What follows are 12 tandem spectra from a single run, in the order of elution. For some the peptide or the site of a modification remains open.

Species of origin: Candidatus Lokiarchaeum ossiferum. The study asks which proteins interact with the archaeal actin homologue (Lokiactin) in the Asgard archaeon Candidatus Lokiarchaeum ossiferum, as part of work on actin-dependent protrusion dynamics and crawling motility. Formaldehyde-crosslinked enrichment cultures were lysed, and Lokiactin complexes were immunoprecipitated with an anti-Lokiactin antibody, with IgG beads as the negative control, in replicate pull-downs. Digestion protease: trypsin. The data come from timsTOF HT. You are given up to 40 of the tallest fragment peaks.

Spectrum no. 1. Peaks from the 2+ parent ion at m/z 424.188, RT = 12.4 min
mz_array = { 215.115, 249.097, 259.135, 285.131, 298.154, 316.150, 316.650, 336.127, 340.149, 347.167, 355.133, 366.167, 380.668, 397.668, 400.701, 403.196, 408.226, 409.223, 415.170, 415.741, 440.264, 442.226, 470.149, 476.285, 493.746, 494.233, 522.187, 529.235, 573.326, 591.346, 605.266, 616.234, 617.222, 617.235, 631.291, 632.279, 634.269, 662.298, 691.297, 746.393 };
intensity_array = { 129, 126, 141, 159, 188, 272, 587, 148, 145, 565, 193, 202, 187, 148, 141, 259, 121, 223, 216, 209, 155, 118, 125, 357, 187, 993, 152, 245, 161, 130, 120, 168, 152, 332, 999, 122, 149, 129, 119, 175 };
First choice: SEHFDGR
Conf.: 99%
Calculated monoisotopic mass: 846.3620 Da
Order not fixed by the main ion series: G6-R7
Ion assignments:
mz,ion
347.17,y3
494.23,y4
631.29,y5
316.15,y5²⁺
380.67,y6²⁺
616.23,b5
215.12,y2-NH3
336.13,b3-H2O

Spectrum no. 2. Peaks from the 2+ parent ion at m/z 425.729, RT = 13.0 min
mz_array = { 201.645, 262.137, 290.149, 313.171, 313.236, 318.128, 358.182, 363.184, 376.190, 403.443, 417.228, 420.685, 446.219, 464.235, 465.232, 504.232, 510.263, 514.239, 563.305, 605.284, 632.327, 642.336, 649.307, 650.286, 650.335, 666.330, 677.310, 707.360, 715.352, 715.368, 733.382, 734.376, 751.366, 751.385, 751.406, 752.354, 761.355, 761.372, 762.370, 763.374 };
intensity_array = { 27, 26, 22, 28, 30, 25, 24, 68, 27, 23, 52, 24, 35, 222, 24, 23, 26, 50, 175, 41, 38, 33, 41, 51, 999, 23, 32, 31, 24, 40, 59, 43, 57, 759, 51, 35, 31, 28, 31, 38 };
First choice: VTSVTTDK
Conf.: 99%
Calculated monoisotopic mass: 849.4444 Da
Order not fixed by the main ion series: D7-K8
Ion assignments:
mz,ion
262.14,y2
363.18,y3
464.24,y4
563.31,y5
650.34,y6
751.39,y7
376.19,y7²⁺
446.22,y4-H2O
632.33,y6-H2O
733.38,y7-H2O
318.13,TTD internal

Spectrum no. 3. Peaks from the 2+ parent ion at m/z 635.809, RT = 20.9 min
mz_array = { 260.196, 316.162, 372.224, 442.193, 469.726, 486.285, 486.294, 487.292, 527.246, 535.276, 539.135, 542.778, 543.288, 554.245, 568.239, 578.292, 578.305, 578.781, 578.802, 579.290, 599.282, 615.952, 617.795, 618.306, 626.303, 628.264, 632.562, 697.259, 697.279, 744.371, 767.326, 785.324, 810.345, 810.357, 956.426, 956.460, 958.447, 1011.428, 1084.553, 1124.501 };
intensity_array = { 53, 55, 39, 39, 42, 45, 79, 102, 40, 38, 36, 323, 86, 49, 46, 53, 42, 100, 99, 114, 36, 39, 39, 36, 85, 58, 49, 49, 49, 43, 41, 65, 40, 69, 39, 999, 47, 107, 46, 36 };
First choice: DAKPDEEPEIK
Conf.: 99%
Calculated monoisotopic mass: 1269.6089 Da
Order not fixed by the main ion series: P4-D5, P8-E9
Ion assignments:
mz,ion
260.20,y2
486.29,y4
744.37,y6
956.46,y8
1084.55,y9
542.78,y9²⁺
578.31,y10²⁺
527.25,b5
785.32,b7
1011.43,b9
1124.50,b10
469.73,y8-H2O²⁺
767.33,b7-H2O
554.25,b10-NH3²⁺

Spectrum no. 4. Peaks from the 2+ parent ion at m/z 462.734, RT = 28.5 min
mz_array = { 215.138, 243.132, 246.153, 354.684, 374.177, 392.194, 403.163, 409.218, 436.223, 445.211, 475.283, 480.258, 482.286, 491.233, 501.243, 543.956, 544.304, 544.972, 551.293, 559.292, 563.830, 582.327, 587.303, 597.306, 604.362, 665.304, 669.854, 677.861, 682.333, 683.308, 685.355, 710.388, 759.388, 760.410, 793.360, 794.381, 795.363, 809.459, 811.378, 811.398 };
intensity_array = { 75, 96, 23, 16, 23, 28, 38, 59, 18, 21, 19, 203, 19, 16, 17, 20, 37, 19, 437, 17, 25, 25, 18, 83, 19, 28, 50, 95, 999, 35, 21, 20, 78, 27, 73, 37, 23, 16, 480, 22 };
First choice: IEMAAYAR
Conf.: 99%
Calculated monoisotopic mass: 923.4535 Da
Order not fixed by the main ion series: A7-R8
Ion assignments:
mz,ion
246.15,y2
409.22,y3
480.26,y4
551.29,y5
682.33,y6
811.38,y7
243.13,b2
374.18,b3
445.21,b4
392.19,y3-NH3
665.30,y6-NH3
793.36,y7-H2O
215.14,a2
403.16,EMAA internal

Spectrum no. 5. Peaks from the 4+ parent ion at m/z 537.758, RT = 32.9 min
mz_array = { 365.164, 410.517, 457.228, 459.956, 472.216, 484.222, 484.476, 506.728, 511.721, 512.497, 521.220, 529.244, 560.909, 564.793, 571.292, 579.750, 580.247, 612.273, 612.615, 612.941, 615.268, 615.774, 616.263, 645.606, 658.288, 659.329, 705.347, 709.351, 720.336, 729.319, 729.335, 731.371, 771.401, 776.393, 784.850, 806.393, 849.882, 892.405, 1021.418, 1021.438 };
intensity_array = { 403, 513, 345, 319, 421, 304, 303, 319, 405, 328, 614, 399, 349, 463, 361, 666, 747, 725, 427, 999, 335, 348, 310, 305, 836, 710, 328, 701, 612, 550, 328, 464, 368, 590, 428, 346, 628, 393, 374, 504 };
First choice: TLVHEEPIAHEYAHC[Carbamidomethyl]WR
Conf.: 99%
Calculated monoisotopic mass: 2147.0007 Da
Order not fixed by the main ion series: H4-E5, C15-R17
Ion assignments:
mz,ion
521.22,y3
658.29,y4
729.32,y5
365.16,y5²⁺
892.41,y6
1021.44,y7
579.75,y8²⁺
615.27,y9²⁺
410.52,y9³⁺
720.34,y11²⁺
784.85,y12²⁺
612.27,y14³⁺
484.22,y15⁴⁺
512.50,y16⁴⁺
709.35,b6
806.39,b7
484.48,y15⁴⁺ 13C
580.25,y8²⁺ 13C
615.77,y9²⁺ 13C

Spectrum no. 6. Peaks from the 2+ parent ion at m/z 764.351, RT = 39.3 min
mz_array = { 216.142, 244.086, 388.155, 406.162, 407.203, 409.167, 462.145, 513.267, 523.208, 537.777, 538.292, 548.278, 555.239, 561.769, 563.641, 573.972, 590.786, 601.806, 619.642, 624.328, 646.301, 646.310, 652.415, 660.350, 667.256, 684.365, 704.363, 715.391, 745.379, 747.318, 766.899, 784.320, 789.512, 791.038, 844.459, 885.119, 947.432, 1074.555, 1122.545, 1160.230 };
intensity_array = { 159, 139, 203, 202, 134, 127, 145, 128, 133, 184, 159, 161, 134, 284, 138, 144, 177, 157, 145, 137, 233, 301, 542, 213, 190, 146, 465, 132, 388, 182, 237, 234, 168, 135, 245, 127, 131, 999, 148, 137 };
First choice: EFEYDVVGEAANGK
Conf.: 90%
Calculated monoisotopic mass: 1526.6889 Da
Order not fixed by the main ion series: E1-E3, Y4-D5, G8-K14
Ion assignments:
mz,ion
646.31,y7
745.38,y8
844.46,y9
1122.55,y11
561.77,y11²⁺
406.16,b3
388.16,b3-H2O

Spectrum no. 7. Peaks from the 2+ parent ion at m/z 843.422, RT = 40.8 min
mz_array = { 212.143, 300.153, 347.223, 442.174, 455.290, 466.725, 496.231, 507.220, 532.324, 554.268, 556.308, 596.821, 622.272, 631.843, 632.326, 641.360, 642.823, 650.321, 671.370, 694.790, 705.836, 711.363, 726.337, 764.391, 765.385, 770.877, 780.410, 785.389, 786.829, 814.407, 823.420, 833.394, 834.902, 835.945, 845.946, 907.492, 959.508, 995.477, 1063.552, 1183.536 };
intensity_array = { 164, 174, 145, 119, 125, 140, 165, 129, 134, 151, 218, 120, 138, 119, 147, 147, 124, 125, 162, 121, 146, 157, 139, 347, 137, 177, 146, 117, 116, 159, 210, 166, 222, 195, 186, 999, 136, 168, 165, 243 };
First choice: none found

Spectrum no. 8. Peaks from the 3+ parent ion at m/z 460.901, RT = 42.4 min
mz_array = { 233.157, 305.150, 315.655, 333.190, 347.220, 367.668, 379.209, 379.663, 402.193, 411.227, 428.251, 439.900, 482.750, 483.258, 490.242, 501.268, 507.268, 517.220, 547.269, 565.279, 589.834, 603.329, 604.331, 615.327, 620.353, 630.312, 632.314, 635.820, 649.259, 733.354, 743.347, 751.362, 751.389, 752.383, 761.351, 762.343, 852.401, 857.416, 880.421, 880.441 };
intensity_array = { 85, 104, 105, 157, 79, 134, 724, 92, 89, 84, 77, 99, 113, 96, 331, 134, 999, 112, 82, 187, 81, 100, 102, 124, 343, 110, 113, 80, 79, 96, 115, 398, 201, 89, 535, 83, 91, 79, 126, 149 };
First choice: DSGKLEMLQGFR
Conf.: 90%
Calculated monoisotopic mass: 1379.6867 Da
Order not fixed by the main ion series: D1-L5, G10-R12
Ion assignments:
mz,ion
379.21,y3
507.27,y4
620.35,y5
751.39,y6
880.44,y7
501.27,b5
630.31,b6
315.66,b6²⁺
761.35,b7
490.24,y4-NH3
603.33,y5-NH3
483.26,b5-H2O
743.35,b7-H2O
857.42,b8-NH3
733.35,a7
428.25,GKLE internal

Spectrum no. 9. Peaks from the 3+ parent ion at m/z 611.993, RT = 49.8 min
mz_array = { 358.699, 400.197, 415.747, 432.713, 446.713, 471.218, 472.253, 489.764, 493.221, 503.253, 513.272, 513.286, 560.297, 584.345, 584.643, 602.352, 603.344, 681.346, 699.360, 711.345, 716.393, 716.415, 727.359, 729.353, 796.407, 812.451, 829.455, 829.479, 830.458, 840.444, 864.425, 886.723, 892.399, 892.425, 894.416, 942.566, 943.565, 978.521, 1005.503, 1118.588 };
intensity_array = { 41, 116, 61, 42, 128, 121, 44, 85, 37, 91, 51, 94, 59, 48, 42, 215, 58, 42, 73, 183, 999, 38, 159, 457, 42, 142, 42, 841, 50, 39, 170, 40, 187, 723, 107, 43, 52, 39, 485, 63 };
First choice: VYHLSEYLLNENLVK
Conf.: 99%
Calculated monoisotopic mass: 1832.9672 Da
Order not fixed by the main ion series: V1-H3, S5-E6, N12-K15
Ion assignments:
mz,ion
602.35,y5
716.39,y6
358.70,y6²⁺
829.48,y7
942.57,y8
400.20,b3
513.29,b4
729.35,b6
892.43,b7
446.71,b7²⁺
1005.50,b8
503.25,b8²⁺
1118.59,b9
681.35,b11²⁺
584.35,y5-H2O
699.36,y6-NH3
812.45,y7-NH3
711.35,b6-H2O
864.43,a7
471.22,LNEN internal

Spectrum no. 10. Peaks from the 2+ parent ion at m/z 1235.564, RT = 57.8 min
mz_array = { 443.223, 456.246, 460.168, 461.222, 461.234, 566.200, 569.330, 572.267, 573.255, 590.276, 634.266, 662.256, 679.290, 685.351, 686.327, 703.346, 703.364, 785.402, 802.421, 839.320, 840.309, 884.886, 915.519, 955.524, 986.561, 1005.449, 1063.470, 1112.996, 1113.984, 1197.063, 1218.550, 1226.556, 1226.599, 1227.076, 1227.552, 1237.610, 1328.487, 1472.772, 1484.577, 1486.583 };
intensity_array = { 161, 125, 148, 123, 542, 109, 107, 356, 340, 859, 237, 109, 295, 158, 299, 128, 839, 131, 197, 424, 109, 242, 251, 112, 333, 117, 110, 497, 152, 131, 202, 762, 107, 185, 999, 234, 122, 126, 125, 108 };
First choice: YGC[Carbamidomethyl]ANLC[Carbamidomethyl]C[Carbamidomethyl]GSGQGVALVIENTNL
Conf.: 90%
Calculated monoisotopic mass: 2469.1087 Da
Order not fixed by the main ion series: Y1-N5, C8-Q12, G13-V14, L16-V17, N20-L23
Ion assignments:
mz,ion
461.23,y4
590.28,y5
703.36,y6
915.52,y8
986.56,y9
566.20,b5
679.29,b6
839.32,b7
1328.49,b12
1484.58,b14
443.22,y4-H2O
572.27,y5-H2O
573.26,y5-NH3
685.35,y6-H2O
785.40,y7-NH3
662.26,b6-NH3
1226.56,prec-H2O²⁺
456.25,VIEN internal

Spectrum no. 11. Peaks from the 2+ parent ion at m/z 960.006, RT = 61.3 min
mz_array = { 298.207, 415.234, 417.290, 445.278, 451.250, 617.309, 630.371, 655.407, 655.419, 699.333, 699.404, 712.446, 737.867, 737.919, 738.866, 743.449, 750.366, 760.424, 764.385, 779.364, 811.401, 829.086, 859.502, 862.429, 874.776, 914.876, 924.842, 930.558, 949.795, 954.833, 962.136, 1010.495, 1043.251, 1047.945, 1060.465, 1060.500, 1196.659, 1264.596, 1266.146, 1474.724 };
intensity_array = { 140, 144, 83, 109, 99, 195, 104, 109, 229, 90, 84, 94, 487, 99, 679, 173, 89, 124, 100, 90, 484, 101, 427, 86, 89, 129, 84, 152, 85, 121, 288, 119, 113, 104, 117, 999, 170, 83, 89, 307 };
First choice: VVVFPIGFPYTPDQDPK
Conf.: 90%
Calculated monoisotopic mass: 1917.9877 Da
Order not fixed by the main ion series: P5-I6, P9-T11, P12-K17
Ion assignments:
mz,ion
699.33,y6
1060.50,y9
1264.60,y11
1474.72,y13
737.87,y13²⁺
811.40,y14²⁺
445.28,b4
655.42,b6
712.45,b7
859.50,b8
417.29,a4
415.23,FPIG internal

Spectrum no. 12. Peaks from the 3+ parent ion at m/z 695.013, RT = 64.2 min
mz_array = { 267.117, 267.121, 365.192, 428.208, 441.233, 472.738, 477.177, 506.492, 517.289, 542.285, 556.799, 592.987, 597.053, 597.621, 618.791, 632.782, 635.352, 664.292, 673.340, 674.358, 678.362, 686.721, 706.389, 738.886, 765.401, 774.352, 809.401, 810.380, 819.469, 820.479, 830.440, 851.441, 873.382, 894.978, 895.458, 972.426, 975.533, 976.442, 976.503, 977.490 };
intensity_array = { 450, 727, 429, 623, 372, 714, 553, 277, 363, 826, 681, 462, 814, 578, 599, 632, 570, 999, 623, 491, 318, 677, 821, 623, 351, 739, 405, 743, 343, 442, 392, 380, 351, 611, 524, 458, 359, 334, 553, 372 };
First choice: MYEAIGHAVYELANVFQK
Conf.: 90%
Calculated monoisotopic mass: 2082.0244 Da
Order not fixed by the main ion series: A4-A8, V9-E11, N14-K18
Ion assignments:
mz,ion
635.35,y5
706.39,y6
819.47,y7
830.44,y15²⁺
894.98,y16²⁺
976.50,y17²⁺
873.38,b8
632.78,b11²⁺
477.18,b4-H2O
267.12,a2
365.19,GHAV internal